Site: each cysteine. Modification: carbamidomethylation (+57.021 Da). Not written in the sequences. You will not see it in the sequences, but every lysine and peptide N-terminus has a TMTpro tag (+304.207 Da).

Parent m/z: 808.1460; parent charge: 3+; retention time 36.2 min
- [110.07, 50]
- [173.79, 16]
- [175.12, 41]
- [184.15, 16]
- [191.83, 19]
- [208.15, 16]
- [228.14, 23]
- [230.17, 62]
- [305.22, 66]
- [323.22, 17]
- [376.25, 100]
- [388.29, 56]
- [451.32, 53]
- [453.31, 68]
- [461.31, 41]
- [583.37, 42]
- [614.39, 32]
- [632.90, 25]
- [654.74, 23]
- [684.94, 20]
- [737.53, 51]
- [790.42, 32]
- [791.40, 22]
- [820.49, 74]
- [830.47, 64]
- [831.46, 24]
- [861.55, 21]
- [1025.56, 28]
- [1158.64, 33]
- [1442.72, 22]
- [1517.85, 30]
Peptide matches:
1. APKPYVSQISEYK [almost certain, 99%]
PTMs: only the fixed ones; Cleavages seen: 7 of 12; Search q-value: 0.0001; Protein match: Frmpd3 (Frmpd3, A0A3G0YW97); Residues: 1623-1635
Fragment ions:
- 376.25: b1
- 453.31: b3 2+
- 305.22: tag ion
- 830.47: y4
- 451.32: y1
- 583.37: b5 2+
- 1158.64: y7
- 614.39: y2
- 632.90: b6 2+

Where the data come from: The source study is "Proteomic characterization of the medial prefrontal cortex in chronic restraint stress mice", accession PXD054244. Material from Mus musculus was analysed. Experimental condition: material: medial prefrontal cortex. The proteins had been digested by trypsin. The measurements were made on Orbitrap Fusion Lumos.